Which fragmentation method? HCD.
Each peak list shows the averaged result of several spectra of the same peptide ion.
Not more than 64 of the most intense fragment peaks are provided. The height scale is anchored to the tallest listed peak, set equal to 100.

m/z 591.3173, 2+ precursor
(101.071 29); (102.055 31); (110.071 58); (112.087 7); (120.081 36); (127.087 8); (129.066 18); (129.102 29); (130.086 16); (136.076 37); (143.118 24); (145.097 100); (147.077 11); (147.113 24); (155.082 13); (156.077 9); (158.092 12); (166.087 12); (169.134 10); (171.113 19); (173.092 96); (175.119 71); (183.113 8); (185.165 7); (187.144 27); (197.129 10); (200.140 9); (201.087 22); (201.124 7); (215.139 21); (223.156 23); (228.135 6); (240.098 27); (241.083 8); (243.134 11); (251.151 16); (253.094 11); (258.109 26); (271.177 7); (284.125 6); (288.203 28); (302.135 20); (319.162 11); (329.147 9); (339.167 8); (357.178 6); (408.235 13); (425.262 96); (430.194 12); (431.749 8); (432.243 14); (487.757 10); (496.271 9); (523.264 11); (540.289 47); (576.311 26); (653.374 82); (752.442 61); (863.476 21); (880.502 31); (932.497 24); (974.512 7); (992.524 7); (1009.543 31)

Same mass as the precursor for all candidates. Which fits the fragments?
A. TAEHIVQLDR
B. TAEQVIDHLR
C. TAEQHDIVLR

TAEQVIDHLR, listed as B. The number of matched b and y ions is 5 for A, 11 for B and 9 for C.

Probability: 99%
Ion assignments: 175.119 y1, 288.203 y2, 425.262 y3, 540.289 y4, 653.374 y5, 752.442 y6, 880.502 y7, 1009.543 y8, 173.092 b2, 302.135 b3, 430.194 b4, 158.092 y1-NH3, 271.177 y2-NH3, 408.235 y3-NH3, 523.264 y4-NH3, 863.476 y7-NH3, 431.749 y7-H2O^2, 432.243 y7-NH3^2, 992.524 y8-NH3, 496.271 y8-H2O^2, 155.082 b2-H2O, 284.125 b3-H2O, 145.097 a2, 200.140 internal-QV-CO, 201.087 internal-AE, 223.156 internal-HL-CO, 228.135 internal-QV, 240.098 internal-EQ-H2O, 251.151 internal-HL, 253.094 internal-DH, 258.109 internal-EQ, 329.147 internal-AEQ, 339.167 internal-EQV-H2O, 357.178 internal-EQV, 101.071 immonium Q, 102.055 immonium E, 110.071 immonium H, 112.087 immonium R-NH3